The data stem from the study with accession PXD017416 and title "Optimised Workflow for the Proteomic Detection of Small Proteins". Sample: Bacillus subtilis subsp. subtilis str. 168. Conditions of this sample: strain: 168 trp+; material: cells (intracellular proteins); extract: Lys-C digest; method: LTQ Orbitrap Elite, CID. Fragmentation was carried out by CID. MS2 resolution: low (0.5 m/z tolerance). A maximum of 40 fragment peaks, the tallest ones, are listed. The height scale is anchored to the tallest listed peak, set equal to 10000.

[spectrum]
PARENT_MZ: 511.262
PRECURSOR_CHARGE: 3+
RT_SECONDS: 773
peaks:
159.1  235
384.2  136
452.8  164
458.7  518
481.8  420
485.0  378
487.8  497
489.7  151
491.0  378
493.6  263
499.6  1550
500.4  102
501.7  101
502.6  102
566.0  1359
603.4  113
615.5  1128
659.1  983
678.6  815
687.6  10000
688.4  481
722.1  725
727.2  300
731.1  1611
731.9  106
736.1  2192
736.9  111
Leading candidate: ASGSVNREQEDIVK - strong
Theoretical neutral mass: 1530.7638 Da
Matched intensity: 69%
Cleavages seen: 5 of 13
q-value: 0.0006
Protein match: PTS system glucose-specific EIICBA component (ptsG, P20166)
Labelled peaks: 159.1 = b2; 458.7 = y12 3+; 487.8 = y13 3+; 566.0 = y9 2+; 615.5 = y10 2+; 659.1 = y11 2+; 678.6 = y12-H2O 2+; 687.6 = y12 2+; 731.1 = y13 2+